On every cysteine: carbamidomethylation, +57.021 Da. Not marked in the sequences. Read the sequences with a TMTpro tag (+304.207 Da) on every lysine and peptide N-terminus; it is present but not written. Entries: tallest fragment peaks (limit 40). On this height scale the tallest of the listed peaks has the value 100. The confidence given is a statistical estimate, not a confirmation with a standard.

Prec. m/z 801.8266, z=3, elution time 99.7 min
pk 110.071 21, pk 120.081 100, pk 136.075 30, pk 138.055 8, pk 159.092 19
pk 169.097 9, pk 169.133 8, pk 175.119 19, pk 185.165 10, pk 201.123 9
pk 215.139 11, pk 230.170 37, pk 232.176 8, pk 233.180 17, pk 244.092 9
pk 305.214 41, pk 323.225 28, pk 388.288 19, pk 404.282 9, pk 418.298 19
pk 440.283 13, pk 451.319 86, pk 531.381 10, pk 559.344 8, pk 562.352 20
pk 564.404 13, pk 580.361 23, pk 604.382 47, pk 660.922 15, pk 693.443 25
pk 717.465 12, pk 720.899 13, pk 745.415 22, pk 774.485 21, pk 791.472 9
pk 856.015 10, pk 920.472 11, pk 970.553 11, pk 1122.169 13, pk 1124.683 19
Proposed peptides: {"ILKEDILNYLEK": "99%"}
Mods: only the fixed ones | Elemental formula: C93[13C]21H190N18[15N]6O30 | Mass error: -1.1 ppm | Bonds covered: 10 of 11 | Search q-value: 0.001 | Protein: Lipoamide acyltransferase component of branched-chain alpha-keto acid dehydrogenase complex, mitochondrial (DBT, P11182) | Residues: 200-211
Fragment assignments: immonium Y 136.075; tag ion 305.214; b1 418.298; y1 451.319; b2 531.381; y2-H2O 562.352; y2 580.361; b5²⁺ 604.382; b6²⁺ 660.922; y3 693.443; b7²⁺ 717.465; y9²⁺ 720.899; b8²⁺ 774.485; b9²⁺ 856.015; y5 970.553

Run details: The sample was obtained from Homo sapiens. Proteolysis: trypsin. MS2 spectra: HCD, acquired on Orbitrap Exploris 480.